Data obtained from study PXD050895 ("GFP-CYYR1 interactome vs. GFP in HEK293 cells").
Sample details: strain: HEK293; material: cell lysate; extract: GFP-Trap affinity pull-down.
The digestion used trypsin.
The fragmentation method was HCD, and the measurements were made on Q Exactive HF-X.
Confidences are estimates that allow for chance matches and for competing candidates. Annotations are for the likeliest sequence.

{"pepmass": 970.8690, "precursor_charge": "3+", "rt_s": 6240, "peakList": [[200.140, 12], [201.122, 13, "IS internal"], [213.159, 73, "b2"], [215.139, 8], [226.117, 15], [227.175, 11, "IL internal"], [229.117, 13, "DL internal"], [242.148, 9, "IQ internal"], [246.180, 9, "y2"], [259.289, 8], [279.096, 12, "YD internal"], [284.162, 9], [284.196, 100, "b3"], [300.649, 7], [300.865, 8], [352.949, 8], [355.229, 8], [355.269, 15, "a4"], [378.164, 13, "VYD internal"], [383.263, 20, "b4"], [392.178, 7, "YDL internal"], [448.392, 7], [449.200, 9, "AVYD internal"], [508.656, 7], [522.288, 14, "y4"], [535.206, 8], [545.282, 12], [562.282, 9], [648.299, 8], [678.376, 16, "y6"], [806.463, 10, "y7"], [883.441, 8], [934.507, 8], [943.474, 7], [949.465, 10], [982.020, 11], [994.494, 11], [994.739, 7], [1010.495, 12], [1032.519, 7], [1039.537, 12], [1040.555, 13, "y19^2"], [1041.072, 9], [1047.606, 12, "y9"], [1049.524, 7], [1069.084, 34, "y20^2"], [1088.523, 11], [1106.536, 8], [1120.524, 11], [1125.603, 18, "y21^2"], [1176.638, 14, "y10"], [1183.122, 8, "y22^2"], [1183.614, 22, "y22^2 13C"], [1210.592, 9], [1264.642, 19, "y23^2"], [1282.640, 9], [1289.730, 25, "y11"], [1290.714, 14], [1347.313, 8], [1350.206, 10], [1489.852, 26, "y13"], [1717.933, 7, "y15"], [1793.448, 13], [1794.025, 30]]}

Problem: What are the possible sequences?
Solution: VIAVYDLGGGTFDISILEIQKGVFEVK
Reliability: high

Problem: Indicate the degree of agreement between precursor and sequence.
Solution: Against the calculated m/z of 970.8669, the error is +2.1 ppm.

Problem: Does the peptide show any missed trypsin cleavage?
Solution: The sequence shows 1: after K21.

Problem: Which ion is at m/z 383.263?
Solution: That peak, m/z 383.263, is b4: the first 4 residues (VIAV), charge 1+.

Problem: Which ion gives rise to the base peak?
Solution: The signal at m/z 284.196 corresponds to b3, namely the first 3 residues (VIA), charge 1+.